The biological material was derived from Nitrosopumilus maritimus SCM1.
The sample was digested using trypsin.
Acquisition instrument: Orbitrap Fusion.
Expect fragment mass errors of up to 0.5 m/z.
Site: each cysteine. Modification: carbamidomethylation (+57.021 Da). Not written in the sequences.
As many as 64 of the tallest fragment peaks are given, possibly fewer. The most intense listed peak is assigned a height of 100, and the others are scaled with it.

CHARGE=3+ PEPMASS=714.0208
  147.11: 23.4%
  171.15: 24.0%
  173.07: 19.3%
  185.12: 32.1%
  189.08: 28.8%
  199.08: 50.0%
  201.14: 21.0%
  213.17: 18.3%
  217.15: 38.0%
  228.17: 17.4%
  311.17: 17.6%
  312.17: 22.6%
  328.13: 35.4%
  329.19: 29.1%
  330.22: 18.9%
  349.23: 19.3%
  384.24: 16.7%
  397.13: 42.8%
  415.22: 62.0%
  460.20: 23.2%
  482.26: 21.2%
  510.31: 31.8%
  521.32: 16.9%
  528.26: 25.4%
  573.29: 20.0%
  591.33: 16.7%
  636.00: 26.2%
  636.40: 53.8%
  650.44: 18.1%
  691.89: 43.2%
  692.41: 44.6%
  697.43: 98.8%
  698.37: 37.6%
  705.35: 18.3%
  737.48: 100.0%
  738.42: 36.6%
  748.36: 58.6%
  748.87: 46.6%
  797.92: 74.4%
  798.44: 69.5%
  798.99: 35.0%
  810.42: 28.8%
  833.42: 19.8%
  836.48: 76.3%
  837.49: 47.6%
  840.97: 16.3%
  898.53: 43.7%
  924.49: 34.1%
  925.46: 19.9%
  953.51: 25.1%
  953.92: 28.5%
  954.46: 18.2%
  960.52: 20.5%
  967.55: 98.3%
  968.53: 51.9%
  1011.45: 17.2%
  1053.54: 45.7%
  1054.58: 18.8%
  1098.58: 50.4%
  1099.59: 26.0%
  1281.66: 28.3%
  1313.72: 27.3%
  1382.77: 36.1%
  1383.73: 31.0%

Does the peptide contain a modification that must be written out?
No reportable modification.

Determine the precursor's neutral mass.
The value is 2139.041 Da, the product of (m/z − 1.00728) and 3.

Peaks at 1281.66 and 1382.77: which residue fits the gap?
Observed 101.11, residue mass 101.05, matched to threonine (T).

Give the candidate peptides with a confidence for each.
ESESIVITDLENLPNHSDK (very high, 99%)

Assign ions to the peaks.
147.11: y1; 189.08: a2; 217.15: b2; 349.23: y3; 415.22: b4-H2O; 528.26: b5-H2O; 691.89: y12++; 697.43: y6; 698.37: y6 13C; 748.36: y13++; 797.92: y14++; 810.42: y7; 924.49: y8; 925.46: y8 13C; 953.51: y17-H2O++; 1053.54: y9; 1054.58: y9 13C; 1281.66: y11; 1382.77: y12; 1383.73: y12 13C

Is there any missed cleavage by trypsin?
Missed sites: 0.

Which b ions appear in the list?
b2.